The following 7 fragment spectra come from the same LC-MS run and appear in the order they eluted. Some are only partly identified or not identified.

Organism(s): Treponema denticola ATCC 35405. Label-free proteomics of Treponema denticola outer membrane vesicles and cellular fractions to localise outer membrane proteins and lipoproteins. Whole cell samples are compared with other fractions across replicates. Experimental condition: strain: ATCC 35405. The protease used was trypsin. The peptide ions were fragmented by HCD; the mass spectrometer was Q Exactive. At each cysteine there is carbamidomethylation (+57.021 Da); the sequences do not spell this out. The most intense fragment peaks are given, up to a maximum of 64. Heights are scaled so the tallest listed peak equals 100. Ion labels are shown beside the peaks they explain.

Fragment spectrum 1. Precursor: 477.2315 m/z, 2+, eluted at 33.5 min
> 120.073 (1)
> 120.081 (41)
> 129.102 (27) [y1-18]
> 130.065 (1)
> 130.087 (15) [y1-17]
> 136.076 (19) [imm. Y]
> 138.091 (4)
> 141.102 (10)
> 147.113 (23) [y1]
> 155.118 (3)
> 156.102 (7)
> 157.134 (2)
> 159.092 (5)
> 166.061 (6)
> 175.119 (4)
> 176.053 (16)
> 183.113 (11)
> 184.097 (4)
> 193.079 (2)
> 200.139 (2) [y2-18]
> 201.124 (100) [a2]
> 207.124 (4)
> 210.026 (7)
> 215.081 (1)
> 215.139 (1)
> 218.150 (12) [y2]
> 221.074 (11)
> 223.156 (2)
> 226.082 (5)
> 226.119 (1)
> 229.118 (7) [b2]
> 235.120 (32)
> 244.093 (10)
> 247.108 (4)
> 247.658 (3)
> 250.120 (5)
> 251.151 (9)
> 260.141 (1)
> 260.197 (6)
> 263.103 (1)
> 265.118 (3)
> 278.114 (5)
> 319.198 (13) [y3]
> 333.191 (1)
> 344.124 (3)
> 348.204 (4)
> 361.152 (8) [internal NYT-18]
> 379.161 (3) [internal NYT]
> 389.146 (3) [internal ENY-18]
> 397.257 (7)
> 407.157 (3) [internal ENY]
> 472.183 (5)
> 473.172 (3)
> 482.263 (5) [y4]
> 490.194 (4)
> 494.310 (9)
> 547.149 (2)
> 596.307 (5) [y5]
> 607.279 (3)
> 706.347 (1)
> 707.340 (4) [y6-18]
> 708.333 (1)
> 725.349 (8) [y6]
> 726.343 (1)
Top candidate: DLENYTAK (strong)

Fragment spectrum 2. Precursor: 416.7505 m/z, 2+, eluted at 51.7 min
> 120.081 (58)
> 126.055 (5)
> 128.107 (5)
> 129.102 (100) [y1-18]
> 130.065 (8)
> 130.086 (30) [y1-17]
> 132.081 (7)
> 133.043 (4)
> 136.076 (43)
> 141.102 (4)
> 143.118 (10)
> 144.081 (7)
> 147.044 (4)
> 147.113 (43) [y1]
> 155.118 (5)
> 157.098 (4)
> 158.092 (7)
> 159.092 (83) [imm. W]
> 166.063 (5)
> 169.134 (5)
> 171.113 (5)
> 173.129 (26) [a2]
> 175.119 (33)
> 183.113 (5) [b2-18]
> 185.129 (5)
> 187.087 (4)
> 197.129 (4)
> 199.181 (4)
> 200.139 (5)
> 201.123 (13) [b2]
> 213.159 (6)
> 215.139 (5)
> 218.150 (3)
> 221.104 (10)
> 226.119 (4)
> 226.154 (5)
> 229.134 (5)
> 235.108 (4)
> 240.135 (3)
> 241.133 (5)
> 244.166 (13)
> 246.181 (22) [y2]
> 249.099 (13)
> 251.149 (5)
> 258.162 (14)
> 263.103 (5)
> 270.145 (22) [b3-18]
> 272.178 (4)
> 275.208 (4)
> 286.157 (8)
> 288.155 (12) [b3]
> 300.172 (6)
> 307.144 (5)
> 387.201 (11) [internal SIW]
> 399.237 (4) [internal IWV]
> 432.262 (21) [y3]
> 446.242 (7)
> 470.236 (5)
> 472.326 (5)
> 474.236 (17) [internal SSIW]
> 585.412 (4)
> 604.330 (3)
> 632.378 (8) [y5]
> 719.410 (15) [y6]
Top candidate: ISSIWVK (strong)

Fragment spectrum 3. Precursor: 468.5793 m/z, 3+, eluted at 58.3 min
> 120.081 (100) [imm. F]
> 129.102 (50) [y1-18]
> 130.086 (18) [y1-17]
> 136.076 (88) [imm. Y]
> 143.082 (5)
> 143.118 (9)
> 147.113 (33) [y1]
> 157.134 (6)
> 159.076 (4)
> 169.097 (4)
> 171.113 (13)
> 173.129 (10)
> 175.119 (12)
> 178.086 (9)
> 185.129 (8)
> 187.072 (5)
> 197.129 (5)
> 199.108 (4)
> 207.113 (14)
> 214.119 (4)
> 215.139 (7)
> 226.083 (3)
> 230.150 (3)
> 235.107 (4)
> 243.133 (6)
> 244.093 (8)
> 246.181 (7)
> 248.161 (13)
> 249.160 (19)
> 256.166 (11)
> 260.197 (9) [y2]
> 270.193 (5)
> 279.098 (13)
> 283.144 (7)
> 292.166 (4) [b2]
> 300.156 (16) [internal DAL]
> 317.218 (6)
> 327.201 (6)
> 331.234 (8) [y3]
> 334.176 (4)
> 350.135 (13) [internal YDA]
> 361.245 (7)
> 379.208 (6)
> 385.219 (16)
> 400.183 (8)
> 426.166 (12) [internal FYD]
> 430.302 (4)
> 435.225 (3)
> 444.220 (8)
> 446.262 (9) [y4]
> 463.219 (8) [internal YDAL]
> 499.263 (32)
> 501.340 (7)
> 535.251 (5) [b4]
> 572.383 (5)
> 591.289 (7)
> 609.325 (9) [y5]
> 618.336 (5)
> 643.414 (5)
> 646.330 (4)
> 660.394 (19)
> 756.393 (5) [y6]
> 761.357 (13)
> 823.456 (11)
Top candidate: YKNEIFYDALK (very strong)
Further peaks fit a co-eluting peptide: RIDNFDAAALAVK/3 at m/z 468.59, with y2 at 246.181, b2 at 270.193, y3 at 317.218, b3 at 385.219, y4 at 430.302, b4 at 499.263, y5 at 501.340, y7 at 643.414, b5 at 646.330, b6 at 761.357

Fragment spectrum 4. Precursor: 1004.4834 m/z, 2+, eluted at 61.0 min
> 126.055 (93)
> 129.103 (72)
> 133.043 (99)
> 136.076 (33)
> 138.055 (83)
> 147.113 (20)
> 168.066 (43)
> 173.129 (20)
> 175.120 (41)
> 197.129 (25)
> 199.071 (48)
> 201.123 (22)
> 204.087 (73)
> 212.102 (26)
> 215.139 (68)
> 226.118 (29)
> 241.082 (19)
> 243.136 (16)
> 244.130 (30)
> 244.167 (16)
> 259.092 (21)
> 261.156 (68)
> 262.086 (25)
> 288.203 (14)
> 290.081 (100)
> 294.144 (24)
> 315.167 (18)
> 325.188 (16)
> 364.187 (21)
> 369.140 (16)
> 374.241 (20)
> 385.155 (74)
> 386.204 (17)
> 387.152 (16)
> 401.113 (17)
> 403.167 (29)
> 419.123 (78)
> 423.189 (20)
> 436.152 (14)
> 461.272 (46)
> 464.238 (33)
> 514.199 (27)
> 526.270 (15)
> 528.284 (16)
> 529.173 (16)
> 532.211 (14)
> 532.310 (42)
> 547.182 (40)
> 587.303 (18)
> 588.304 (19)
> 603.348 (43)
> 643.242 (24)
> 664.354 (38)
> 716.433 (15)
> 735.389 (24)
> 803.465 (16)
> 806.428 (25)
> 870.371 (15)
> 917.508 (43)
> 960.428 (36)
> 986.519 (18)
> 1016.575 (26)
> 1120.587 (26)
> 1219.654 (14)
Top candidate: unknown

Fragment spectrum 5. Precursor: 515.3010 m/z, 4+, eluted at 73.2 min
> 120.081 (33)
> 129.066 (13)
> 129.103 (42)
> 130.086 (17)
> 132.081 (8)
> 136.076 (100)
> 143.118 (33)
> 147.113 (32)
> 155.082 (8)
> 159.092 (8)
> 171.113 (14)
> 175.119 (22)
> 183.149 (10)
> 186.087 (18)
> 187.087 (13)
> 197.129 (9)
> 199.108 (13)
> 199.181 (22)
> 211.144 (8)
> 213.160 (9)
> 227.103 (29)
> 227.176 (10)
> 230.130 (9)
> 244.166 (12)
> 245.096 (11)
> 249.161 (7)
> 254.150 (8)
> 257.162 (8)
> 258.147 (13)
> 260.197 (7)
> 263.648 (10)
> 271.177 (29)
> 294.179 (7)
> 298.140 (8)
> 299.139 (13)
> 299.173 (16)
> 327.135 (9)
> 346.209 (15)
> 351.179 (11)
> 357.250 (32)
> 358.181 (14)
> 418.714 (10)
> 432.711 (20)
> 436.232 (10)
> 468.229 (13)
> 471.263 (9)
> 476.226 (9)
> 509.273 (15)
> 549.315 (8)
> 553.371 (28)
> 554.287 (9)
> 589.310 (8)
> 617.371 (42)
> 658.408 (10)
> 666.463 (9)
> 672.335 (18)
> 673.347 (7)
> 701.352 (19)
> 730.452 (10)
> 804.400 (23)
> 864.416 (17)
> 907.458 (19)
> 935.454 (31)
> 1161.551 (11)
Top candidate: unidentified
Part of the spectrum fits: RHPYFYAPELLYYAQK/4 at m/z 515.52, with y1 at 147.113, y3 at 346.209, y4 at 509.273, b4 at 554.287, y5 at 672.335, b5 at 701.352, b6 at 864.416, b7 at 935.454, b9 at 1161.551

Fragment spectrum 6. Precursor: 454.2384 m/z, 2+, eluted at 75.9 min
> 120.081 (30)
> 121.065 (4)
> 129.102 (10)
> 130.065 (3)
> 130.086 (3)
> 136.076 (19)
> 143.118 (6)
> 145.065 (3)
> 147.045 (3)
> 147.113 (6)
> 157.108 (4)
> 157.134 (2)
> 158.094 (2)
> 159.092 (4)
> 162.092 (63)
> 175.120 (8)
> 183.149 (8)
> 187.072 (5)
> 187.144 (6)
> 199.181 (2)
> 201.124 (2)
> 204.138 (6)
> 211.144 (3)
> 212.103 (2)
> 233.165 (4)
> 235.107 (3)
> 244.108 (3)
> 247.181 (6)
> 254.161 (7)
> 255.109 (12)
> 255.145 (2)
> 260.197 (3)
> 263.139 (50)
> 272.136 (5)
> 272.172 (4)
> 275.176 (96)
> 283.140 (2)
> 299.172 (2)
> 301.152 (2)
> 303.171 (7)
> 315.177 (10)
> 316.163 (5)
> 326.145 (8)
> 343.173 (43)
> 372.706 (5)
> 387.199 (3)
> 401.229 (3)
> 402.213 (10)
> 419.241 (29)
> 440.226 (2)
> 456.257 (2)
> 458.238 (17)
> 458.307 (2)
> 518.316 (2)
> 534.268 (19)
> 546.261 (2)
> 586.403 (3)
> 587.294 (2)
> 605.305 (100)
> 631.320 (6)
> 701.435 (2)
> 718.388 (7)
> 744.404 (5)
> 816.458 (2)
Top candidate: no reliable match

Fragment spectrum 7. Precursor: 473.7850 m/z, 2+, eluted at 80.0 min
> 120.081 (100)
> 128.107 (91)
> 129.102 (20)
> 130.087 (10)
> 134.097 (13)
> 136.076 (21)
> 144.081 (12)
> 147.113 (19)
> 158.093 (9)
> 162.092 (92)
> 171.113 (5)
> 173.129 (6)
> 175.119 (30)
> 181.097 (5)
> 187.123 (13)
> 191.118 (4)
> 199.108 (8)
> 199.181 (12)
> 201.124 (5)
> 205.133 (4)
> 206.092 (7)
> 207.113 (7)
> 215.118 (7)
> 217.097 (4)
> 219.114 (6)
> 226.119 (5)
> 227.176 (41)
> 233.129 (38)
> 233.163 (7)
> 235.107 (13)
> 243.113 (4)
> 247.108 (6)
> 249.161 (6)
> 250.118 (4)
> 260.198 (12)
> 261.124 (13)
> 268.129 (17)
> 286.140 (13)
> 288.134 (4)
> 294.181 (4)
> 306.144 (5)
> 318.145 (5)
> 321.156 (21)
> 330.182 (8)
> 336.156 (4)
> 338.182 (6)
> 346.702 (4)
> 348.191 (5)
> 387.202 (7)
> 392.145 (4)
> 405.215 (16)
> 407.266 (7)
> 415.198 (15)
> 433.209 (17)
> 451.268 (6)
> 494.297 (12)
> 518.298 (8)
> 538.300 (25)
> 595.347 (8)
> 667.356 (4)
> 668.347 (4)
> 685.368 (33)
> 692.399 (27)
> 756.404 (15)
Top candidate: not identified